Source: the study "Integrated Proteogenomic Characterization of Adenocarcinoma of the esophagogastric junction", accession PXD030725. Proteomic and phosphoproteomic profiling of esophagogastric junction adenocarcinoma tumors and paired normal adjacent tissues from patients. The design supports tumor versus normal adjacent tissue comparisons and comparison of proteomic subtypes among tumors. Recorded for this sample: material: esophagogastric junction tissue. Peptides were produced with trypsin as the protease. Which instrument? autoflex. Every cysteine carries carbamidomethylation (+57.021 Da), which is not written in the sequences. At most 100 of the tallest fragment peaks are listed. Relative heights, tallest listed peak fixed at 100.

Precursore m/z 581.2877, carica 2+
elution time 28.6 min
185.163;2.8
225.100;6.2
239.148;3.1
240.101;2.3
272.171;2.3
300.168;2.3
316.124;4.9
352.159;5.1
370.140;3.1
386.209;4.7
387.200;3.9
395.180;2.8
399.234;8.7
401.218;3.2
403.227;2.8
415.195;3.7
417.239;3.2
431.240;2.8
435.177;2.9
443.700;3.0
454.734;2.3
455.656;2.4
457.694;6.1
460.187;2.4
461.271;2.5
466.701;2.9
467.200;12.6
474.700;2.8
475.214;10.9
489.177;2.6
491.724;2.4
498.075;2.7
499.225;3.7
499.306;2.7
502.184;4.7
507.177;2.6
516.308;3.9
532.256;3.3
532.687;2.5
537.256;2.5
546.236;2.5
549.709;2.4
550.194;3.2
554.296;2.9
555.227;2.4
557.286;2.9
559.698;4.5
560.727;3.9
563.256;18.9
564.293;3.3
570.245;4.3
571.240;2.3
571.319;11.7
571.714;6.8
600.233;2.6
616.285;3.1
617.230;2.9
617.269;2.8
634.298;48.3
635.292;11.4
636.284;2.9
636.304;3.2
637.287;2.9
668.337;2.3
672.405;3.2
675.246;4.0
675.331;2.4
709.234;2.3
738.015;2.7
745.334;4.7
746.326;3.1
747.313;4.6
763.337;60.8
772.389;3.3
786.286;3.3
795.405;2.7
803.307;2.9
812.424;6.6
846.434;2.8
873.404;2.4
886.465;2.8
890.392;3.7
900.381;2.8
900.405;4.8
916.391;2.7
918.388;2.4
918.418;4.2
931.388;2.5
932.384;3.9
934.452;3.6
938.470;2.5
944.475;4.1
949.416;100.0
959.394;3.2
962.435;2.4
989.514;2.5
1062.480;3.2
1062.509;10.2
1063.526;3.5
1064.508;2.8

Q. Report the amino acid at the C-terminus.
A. Lysine [K].

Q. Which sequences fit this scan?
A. VLWEACQQK (prob. 99%)

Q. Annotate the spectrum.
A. a2 at 185.163 | internal LW at 300.168 | y3-NH3 at 386.209 | b3 at 399.234 | y3 at 403.227 | y7-NH3++ at 466.701 | y7++ at 475.214 | internal EACQ at 489.177 | y4-NH3 at 546.236 | y4 at 563.256 | y5-NH3 at 617.269 | y5 at 634.298 | y6-H2O at 745.334 | y6-NH3 at 746.326 | y6 at 763.337 | y7-NH3 at 932.384 | y7 at 949.416 | y8 at 1062.509

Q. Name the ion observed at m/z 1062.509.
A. The peak at m/z 1062.509 is assigned to y8, which represents the last 8 residues (LWEACQQK), charge 1+.